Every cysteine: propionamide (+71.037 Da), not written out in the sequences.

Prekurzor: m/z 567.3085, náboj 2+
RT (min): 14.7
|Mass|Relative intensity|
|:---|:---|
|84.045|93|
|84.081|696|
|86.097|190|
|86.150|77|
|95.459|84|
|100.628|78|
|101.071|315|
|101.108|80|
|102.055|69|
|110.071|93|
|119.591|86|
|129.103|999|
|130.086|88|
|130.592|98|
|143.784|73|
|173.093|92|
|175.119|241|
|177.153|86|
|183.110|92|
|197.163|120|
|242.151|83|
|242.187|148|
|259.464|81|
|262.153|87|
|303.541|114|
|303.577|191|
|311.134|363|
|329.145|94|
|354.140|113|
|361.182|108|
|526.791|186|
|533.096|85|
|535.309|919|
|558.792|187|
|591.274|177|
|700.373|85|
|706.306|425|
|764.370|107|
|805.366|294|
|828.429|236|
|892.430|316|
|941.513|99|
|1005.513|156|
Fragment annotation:
175.119	y1 +R
262.153	y2 +S
764.370	y6
892.430	y7 +Q
1005.513	y8 +I
242.187	b2 +KI
700.373	y6-CH4SO
828.429	y7-CH4SO
941.513	y8-CH4SO
101.108	a1
535.309	precursor-CH4SO(2+)
558.792	precursor-NH3(2+)
84.045	imm. Q-NH3
84.081	imm. K-NH3
86.097	imm. L/I
101.071	imm. Q
Call: KIQNQLM(+15.99)SR (confident)
Calculated mass: 1132.6023 Da
Precursor mass error: +0.1 ppm
Explained intensity: 47%
Backbone bonds with an ion: 5 of 8
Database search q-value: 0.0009
Source protein: Aminopeptidase N (ANPEP, P79098)
Location: 640-648
Organism: Bos taurus
Neutral mass: 1132.602 Da

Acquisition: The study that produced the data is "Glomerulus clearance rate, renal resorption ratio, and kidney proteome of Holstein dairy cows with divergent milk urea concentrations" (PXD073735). organism=Bos taurus. Recorded for this sample: strain: German Holstein; material: kidney cortex and medulla; medium: total mixed ration, 15% crude protein. Digestion enzyme: trypsin. The peptides were measured on Q Exactive HF.